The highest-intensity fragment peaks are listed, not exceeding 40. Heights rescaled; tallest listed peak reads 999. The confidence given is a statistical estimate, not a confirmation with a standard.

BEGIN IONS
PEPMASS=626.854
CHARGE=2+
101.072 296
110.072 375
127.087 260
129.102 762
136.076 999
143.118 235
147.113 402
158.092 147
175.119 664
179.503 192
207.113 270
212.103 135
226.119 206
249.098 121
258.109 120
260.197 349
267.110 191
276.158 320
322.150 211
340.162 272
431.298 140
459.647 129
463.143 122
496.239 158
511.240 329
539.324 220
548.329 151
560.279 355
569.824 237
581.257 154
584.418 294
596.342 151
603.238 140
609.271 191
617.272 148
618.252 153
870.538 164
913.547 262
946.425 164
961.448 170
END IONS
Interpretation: NPQTGQPVK[Carbamyl]IK
Reliability: 0.65
Could also be: something unlisted (prob. 0.35)
Observed mass: 1251.693 Da
Ions assigned:
y1-H2O	129.102
y1	147.113
y2	260.197
immonium Q	101.072
b3	340.162
y8	913.547
b3-H2O	322.150
y3	431.298
b2	212.103

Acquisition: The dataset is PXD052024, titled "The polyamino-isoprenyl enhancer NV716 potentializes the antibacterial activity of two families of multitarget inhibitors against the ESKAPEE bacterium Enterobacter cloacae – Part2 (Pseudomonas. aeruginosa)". Source species: Pseudomonas aeruginosa BWHPSA046. Experimental condition: strain: PAO1; material: total cell lysate; extract: streptavidin enrichment of desthiobiotin-clicked proteins. Peptides were produced with trypsin as the protease. MS used: Q Exactive Plus. The software merged each recognised isotope cluster into one peak at charge 1.